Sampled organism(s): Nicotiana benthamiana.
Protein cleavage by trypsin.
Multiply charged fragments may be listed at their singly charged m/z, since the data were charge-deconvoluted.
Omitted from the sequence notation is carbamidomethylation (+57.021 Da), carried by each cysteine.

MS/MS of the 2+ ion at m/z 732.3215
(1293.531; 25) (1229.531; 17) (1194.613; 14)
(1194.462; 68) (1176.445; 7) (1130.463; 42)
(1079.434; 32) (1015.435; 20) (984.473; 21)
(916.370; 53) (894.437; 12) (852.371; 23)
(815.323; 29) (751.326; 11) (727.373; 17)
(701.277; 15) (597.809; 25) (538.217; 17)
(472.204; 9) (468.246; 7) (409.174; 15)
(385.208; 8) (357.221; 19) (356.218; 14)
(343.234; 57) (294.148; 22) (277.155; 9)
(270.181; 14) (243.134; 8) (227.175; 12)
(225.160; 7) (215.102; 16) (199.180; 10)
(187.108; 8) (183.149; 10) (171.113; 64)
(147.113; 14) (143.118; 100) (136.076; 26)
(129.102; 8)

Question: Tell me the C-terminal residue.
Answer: K, lysine.

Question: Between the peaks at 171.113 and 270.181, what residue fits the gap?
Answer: The residue mass of valine (V) is 99.068, which matches the gap of 99.068.

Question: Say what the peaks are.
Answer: 147.113 is y1 +K | 294.148 is y2 +M(+15.99) | 409.174 is y3 +D | 538.217 is y4 +E | 701.277 is y5 +Y | 815.323 is y6 +N | 916.370 is y7 +T | 1079.434 is y8 +Y | 1194.462 is y9 +D | 1293.531 is y10 +V | 171.113 is b2 +GI | 270.181 is b3 +V | 385.208 is b4 +D | 129.102 is y1-H2O | 751.326 is y6-CH4SO | 852.371 is y7-CH4SO | 1015.435 is y8-CH4SO | 1130.463 is y9-CH4SO | 1176.445 is y9-H2O | 1229.531 is y10-CH4SO | 143.118 is a2 | 187.108 is internal VD-CO | 215.102 is internal VD | 136.076 is immonium Y

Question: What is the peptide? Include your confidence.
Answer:
#1 GIVDYTNYEDM(+15.99)K (near certain, 99%)

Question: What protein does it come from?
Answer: Serine/arginine-rich splicing factor SR30 isoform X1 (LOC104222106, A0A1U7W305, Nicotiana sylvestris), residues 148 to 159 (shared; other genes: 2).